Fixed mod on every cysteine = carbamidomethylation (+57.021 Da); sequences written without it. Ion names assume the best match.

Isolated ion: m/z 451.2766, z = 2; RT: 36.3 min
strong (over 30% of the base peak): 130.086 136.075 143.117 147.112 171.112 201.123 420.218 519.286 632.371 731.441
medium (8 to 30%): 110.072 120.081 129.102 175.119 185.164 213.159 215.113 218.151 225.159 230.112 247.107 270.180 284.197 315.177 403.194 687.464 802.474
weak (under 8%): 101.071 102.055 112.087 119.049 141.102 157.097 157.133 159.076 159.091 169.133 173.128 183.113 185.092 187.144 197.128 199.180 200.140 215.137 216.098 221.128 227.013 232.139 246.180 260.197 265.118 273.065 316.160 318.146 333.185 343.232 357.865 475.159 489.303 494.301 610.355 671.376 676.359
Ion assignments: y1 (175.119); y2 (232.139); y3 (333.185); y4 (420.218); y5 (519.286); y6 (632.371); y7 (731.441); y8 (802.474); b2 (171.112); b3 (270.180); y2-NH3 (215.113); y3-H2O (315.177); y3-NH3 (316.160); y4-NH3 (403.194); a2 (143.117); internal TG (159.076); internal VL-CO (185.164); internal VL (213.159); internal AVL (284.197); immonium R-NH3 (112.087)
Proposed sequence: VAVLVSTGR (0.99)
Molecular formula: C39H72N12O12 | Mass error: -0.7 ppm | Matched intensity: 61% | Observed mass: 900.539 Da

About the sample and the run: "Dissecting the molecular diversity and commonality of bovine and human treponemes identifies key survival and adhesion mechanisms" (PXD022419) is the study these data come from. Conditions of this sample: material: cell pellet. Proteins were proteolysed with trypsin. Data acquired on Q Exactive.